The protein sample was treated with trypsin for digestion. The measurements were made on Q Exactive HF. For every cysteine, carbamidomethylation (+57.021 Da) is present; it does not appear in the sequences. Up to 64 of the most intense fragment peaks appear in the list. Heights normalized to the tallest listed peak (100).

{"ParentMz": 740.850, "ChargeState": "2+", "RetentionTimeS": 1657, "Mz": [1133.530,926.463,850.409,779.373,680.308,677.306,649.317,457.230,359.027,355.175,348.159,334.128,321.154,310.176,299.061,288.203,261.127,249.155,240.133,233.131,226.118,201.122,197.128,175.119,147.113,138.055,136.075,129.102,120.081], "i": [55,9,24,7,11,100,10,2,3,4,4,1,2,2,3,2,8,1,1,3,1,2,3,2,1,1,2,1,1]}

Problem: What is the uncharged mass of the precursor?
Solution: 1479.685 Da [(m/z − 1.00728) × 2].

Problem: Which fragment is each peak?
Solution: 147.113 is y1 | 680.308 is y6 | 779.373 is y7 | 850.409 is y8 | 1133.530 is y10 | 261.127 is b2 | 348.159 is b3 | 129.102 is y1-H2O | 197.128 is b2-CH4SO | 233.131 is a2 | 201.122 is int(LS) | 355.175 is int(PWA)

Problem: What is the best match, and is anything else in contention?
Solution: {"M(ox)LSPWAVQSCTGK": "99%"}

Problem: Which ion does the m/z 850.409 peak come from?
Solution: The ion y8 accounts for m/z 850.409: the last 8 residues (AVQSCTGK), charge 1+.

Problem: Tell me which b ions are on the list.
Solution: b2 and b3.

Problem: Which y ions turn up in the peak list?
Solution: y1, y6, y7, y8 and y10.